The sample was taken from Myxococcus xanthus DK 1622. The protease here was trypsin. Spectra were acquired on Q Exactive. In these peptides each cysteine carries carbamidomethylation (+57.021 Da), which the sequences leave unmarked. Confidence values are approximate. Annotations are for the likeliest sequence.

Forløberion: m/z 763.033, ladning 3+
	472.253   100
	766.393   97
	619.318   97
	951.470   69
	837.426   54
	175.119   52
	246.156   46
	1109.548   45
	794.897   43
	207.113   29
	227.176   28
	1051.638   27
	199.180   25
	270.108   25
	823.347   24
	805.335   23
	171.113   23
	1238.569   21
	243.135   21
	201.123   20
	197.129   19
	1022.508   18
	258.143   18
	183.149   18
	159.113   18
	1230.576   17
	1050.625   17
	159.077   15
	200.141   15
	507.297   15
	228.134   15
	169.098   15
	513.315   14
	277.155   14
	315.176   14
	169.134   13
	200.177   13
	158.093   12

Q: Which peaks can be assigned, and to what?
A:
y1-NH3	158.093
b2	159.077
int. VA	171.113
y1	175.119
int. LL-CO	199.180
int. LL	227.176
int. LE	243.135
y2	246.156
b3-H2O	270.108
int. YL	277.155
y4	472.253
y5	619.318
y6	766.393
b8-H2O	805.335
b8	823.347
y7	837.426
y8	951.470
y9	1022.508
y10	1109.548
y11	1238.569

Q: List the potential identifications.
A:
  ASESDVAYLLESANAFFPEAR 99%

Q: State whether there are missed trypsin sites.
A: Missed cleavages: none.

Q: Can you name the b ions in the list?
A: b2 and b8.

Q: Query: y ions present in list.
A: y1, y2, y4, y5, y6, y7, y8, y9, y10 and y11.